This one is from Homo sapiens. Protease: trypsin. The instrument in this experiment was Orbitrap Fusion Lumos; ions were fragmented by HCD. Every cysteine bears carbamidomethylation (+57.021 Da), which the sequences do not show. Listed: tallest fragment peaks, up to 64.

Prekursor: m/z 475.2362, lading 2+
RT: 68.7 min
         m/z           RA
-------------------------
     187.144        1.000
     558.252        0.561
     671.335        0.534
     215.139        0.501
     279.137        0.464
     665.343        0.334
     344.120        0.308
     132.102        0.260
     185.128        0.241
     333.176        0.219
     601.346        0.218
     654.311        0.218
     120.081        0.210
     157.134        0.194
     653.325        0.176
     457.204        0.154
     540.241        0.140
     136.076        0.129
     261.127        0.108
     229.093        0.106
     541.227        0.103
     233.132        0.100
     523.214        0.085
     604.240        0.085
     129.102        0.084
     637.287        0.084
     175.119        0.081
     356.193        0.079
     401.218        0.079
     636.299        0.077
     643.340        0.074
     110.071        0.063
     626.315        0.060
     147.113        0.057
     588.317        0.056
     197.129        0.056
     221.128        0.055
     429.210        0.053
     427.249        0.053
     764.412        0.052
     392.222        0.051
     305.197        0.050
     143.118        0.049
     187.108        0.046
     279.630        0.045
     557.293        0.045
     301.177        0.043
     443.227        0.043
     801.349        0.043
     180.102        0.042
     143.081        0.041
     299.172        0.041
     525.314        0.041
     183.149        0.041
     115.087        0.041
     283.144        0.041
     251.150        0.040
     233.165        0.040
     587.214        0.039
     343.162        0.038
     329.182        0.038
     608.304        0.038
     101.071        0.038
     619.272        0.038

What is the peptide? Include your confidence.
1. TLNNDIM[Oxidation]L (0.99)

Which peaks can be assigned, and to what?
132.10,y1
187.14,a2
197.13,b2-H2O
215.14,b2
229.09,int(NN)
261.13,y2-H2O
279.14,y2
329.18,b3
343.16,int(NDI)
344.12,int(NND)
392.22,y3
443.23,b4
457.20,int(LNND)
540.24,b5-H2O
541.23,b5-NH3
557.29,y5-CH4SO
558.25,b5
643.34,a6
653.33,b6-H2O
654.31,b6-NH3
671.34,b6
801.35,b7-NH3

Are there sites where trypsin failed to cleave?
It has none.